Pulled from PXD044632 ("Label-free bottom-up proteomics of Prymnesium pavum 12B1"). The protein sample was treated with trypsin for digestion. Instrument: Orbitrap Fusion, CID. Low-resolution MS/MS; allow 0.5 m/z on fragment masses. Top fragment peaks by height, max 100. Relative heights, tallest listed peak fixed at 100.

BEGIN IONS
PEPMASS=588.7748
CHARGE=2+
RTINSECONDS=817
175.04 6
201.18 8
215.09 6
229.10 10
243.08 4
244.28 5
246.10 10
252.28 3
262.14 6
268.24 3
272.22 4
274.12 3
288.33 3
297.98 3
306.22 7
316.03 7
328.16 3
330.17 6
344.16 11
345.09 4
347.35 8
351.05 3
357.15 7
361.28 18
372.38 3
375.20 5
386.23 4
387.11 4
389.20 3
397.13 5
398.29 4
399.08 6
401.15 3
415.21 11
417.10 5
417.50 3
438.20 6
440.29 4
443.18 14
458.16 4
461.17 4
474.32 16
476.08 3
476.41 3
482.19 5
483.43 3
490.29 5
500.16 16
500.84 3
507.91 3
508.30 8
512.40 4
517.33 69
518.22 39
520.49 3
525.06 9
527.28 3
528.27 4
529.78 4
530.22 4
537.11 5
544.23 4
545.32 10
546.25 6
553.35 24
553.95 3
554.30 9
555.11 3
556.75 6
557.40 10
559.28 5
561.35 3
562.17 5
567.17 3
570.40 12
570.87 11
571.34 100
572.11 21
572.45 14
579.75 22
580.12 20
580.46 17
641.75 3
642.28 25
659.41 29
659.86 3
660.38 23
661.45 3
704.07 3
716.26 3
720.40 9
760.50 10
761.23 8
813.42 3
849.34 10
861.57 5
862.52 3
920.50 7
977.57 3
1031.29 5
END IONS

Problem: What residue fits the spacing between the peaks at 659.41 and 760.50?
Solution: Peak-to-peak difference 101.09; matches threonine (T), residue mass 101.05.

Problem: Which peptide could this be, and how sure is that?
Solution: EADTTAAPSSAR
How sure: firm

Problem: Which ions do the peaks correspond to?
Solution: 571.34: y6-NH3 or b6-H2O, 517.33: y5, 659.41: y7, 642.28: b7-H2O or y7-NH3, 660.38: b7, 579.75: prec-H2O^2, 500.16: b5-H2O, 570.40: y6-H2O, 760.50: y8, 246.10: y2, 229.10: y2-NH3, 201.18: b2, 861.57: y9, 490.29: a5, 561.35: a6, 862.52: y9 M+1, 661.45: b7 M+1, 389.20: a4